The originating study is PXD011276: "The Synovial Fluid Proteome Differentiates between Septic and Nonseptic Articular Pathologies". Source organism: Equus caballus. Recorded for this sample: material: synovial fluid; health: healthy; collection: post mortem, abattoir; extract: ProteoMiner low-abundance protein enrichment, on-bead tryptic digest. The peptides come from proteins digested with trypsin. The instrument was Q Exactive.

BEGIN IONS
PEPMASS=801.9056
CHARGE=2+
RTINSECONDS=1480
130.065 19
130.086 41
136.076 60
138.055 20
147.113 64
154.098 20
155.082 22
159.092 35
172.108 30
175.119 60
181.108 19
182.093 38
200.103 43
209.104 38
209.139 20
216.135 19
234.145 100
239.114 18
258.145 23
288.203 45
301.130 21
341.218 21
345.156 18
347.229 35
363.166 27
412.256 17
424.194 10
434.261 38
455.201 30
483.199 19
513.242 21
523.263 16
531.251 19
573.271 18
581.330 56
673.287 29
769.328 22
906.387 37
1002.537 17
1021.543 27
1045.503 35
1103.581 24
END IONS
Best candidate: QAYHTANHVFSLSK
Assignment confidence: 0.99
Alternatives: n/a
Theoretical neutral mass: 1601.7950 Da
Bonds covered: 9 of 13
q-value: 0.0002
Source protein: Alpha-2-macroglobulin (A2M, F6QAD8)
Protein positions: 445-458
Protein's organism: Equus caballus
Observed mass: 1601.797 Da
Peak annotations:
147.113 → y1
234.145 → y2
347.229 → y3
434.261 → y4
581.330 → y5
1002.537 → y9
1103.581 → y10
200.103 → b2
363.166 → b3
130.086 → y1-NH3
216.135 → y2-H2O
182.093 → b2-H2O
345.156 → b3-H2O
483.199 → b4-NH3
769.328 → b7-NH3
906.387 → b8-NH3
172.108 → a2
239.114 → int HT
301.130 → int YH
424.194 → int HTAN
136.076 → Y immonium